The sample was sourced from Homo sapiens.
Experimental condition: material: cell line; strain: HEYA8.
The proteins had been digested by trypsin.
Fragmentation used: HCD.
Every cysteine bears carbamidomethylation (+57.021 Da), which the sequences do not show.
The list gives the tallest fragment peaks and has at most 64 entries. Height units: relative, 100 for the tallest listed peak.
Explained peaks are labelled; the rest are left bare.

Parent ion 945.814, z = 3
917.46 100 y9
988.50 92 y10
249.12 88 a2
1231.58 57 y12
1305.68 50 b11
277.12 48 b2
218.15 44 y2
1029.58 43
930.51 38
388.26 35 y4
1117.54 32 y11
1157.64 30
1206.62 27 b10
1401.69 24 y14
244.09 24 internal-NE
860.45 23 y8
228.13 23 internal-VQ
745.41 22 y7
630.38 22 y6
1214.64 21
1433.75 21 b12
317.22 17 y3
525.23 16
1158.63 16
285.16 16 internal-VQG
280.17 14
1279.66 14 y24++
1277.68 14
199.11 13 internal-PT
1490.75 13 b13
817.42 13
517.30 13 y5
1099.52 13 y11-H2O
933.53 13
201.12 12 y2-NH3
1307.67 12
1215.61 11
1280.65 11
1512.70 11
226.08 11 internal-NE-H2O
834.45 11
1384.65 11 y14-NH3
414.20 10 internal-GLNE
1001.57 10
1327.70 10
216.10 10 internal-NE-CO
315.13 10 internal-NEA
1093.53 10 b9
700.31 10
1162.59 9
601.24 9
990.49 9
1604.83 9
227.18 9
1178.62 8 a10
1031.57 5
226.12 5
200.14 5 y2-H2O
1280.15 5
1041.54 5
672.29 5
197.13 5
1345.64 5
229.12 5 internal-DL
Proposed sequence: FEPTVFRDTLVQGLNEAGDDLEAVAK with an M+1 precursor (0.90)
Modified residues: none
Chemical formula: C125H196N32O43
Calculated mass: 2833.4134 Da
Share of listed intensity explained: 70%
Neutral mass: 2834.420 Da (M+1 peak)